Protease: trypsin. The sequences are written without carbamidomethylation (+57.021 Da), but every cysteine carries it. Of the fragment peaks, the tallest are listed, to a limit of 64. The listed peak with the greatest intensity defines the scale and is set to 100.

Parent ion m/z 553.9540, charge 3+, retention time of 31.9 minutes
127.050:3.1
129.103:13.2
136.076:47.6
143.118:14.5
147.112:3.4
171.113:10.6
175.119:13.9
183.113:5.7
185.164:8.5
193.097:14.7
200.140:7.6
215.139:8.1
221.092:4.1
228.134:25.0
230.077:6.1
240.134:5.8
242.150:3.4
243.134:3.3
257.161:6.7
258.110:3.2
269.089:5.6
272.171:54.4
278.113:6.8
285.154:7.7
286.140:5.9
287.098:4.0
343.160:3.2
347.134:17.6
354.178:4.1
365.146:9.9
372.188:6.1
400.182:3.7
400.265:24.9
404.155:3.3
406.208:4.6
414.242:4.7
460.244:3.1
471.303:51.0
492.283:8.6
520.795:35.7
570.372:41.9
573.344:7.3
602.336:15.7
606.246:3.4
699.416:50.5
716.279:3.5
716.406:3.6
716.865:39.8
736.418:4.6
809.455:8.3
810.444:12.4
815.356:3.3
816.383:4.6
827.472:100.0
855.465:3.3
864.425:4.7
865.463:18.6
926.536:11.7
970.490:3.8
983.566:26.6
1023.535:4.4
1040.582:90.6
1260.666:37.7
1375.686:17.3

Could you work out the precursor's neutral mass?
Computed: 1658.840 Da. Method: (m/z − 1.00728) × 3.

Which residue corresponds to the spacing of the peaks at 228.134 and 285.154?
A residue mass of 57.021, that of glycine (G), matches the observed gap of 57.020.

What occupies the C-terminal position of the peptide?
R, that is, arginine.

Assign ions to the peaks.
175.119 [y1]; 272.171 [y2]; 400.265 [y3]; 471.303 [y4]; 570.372 [y5]; 699.416 [y6]; 827.472 [y7]; 414.242 [y7 2+]; 926.536 [y8]; 983.566 [y9]; 492.283 [y9 2+]; 1040.582 [y10]; 520.795 [y10 2+]; 602.336 [y11 2+]; 1260.666 [y12]; 1375.686 [y13]; 716.865 [y14 2+]; 228.134 [b3]; 285.154 [b4]; 400.182 [b5]; 809.455 [y7-H2O]; 810.444 [y7-NH3]; 815.356 [b10-H2O]; 200.140 [a3]; 257.161 [a4]; 372.188 [a5]; 143.118 [internal GL-CO]; 171.113 [internal GL]; 193.097 [internal GY-CO]; 221.092 [internal GY]; 230.077 [internal GDG]; 258.110 [internal QE]; 278.113 [internal GYG]; 286.140 [internal LGD]; 343.160 [internal GLGD]; 136.076 [immonium Y]

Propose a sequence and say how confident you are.
GGLGDGYGGVQEVAKPR [99%]